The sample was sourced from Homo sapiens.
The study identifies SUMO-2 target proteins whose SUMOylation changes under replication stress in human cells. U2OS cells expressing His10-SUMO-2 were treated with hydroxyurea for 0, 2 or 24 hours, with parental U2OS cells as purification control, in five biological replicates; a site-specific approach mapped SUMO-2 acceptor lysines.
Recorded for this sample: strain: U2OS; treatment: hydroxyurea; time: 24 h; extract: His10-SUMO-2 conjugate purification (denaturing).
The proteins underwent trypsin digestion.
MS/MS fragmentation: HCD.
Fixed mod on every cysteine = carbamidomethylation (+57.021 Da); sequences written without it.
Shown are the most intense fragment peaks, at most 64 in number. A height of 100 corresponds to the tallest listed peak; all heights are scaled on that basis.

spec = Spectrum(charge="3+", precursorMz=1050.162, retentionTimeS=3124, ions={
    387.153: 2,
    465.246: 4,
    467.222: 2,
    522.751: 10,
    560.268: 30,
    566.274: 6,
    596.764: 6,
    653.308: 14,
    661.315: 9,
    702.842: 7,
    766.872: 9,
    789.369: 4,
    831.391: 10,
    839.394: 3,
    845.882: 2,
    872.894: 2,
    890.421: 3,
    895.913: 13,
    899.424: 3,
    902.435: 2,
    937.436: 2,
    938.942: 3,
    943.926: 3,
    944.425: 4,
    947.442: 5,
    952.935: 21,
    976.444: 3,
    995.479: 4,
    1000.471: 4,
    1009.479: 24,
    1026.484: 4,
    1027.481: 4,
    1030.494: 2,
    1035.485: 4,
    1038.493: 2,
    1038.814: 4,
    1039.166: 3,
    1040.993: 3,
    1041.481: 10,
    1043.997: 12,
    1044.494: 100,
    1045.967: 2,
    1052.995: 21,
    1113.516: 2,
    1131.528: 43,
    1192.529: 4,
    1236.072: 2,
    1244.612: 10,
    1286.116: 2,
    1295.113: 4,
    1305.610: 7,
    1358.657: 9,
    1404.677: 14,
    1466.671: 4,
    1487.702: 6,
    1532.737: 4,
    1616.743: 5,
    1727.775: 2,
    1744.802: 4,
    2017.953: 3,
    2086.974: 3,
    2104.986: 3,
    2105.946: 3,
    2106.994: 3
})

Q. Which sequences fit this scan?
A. VDLHTSGEHSELVQEENLSPGTQTPSNDK
Conf.: secure

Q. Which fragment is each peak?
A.
y(10) 1044.494
y(11) 1131.528
y(5) 560.268
b(18)^2 1009.479
b(17)^2 952.935
b(19)^2 1052.995
b(12)^2 653.308
b(13) 1404.677
b(16)^2 895.913
b(19)-H2O^2 1043.997
y(12) 1244.612
y(10)^2 522.751
b(15)^2 831.391
b(14)^2 766.872
y(6) 661.315
y(13) 1358.657
b(12) 1305.610
b(13)^2 702.842
b(11)^2 596.764
y(14) 1487.702
y(15) 1616.743
y(9) 947.442
y(10)-H2O isotope 1027.481
b(17)-NH3^2 944.425
b(14) 1532.737
b(11) 1192.529
y(10)-H2O 1026.484
b(4) 465.246
y(7) 789.369
b(18)-H2O^2 1000.471
b(24)^2 1295.113
y(16) 1744.802
b(9) 976.444
b(19) 2104.986
y(8) 890.421
b(17)-H2O^2 943.926
b(8) 839.394
b(18) 2017.953
b(19)-H2O 2086.974
y(11)-H2O 1113.516
b(23)-NH3^2 1236.072
internal-DLHT 467.222
internal-QEE 387.153
y(16)-NH3 1727.775

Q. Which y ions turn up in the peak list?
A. y5, y6, y7, y8, y9, y10, y11, y12, y13, y14, y15 and y16.

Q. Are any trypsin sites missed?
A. No missed cleavages.

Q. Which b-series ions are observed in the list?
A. b4, b8, b9, b11, b12, b13, b14, b15, b16, b17, b18, b19 and b24.

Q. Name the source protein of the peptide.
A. Zinc finger protein 281 (ZNF281, Q9Y2X9), residues 633 to 661.